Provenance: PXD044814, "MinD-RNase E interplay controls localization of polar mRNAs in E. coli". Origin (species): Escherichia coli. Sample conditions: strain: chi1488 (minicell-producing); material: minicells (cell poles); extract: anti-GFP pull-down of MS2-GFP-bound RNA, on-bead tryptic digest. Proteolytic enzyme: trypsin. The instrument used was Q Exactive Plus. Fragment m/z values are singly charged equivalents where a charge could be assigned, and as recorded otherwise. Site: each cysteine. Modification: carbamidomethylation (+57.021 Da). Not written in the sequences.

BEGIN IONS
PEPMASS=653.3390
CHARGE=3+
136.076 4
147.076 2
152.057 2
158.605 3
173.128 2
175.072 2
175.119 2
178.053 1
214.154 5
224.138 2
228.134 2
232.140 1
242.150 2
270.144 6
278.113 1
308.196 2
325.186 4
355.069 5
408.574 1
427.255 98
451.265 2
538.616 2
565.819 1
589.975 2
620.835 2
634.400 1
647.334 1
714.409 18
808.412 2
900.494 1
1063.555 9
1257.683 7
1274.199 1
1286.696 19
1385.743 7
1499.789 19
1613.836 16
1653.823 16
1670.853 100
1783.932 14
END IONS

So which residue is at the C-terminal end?
The residue is arginine (R).

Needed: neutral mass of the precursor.
1956.995 Da, obtained as 3 × (m/z − 1.00728).

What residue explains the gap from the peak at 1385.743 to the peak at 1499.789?
Between the peaks lies a gap of 114.046, matching asparagine (N), for which the residue mass is 114.043.

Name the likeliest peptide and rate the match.
SSIGNNQQEVLASLREGR
Confidence: 99%

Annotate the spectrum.
147.076 (a2+) | 175.072 (b2+) | 175.119 (y1+) | 232.140 (y2+) | 270.144 (b3-H2O+) | 451.265 (y8++) | 620.835 (y11-NH3++) | 647.334 (precursor-H2O+++) | 1257.683 (y11+) | 1385.743 (y12+) | 1499.789 (y13+) | 1613.836 (y14+) | 1653.823 (y15-NH3+) | 1670.853 (y15+) | 1783.932 (y16+)